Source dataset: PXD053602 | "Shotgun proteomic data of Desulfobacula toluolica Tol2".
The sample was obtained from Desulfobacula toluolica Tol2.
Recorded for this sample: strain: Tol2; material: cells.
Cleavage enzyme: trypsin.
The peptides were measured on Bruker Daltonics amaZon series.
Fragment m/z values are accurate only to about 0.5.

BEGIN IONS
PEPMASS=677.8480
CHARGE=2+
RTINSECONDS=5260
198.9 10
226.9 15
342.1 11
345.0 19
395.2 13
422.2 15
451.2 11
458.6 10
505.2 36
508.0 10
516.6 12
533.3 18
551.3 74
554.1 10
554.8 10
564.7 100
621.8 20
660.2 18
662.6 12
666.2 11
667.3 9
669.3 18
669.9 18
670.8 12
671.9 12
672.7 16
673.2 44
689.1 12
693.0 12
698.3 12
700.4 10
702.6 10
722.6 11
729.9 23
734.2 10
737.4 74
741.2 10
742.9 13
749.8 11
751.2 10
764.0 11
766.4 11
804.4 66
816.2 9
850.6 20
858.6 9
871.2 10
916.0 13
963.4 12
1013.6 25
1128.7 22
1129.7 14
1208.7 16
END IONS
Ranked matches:
  IIDYIADEFKK	0.99
Molecular formula: C64H99N13O19 | Mass error: -27.0 ppm | Share of listed intensity explained: 49% | Bond coverage: 8 of 10 | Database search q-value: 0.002 | Source protein: Chaperone protein DnaK (dnaK, K0NFN8) | Residues: 232-242 | Taxon: Desulfobacula toluolica | Observed mass: 1353.681 Da
Identified fragments:
564.7	y9 2+
737.4	y6
551.3	y4
804.4	b7
505.2	b4
1013.6	y8
1128.7	y9
850.6	y7
533.3	y4-H2O
1208.7	b10
422.2	y3
1129.7	y9 iso1
342.1	b3
666.2	y5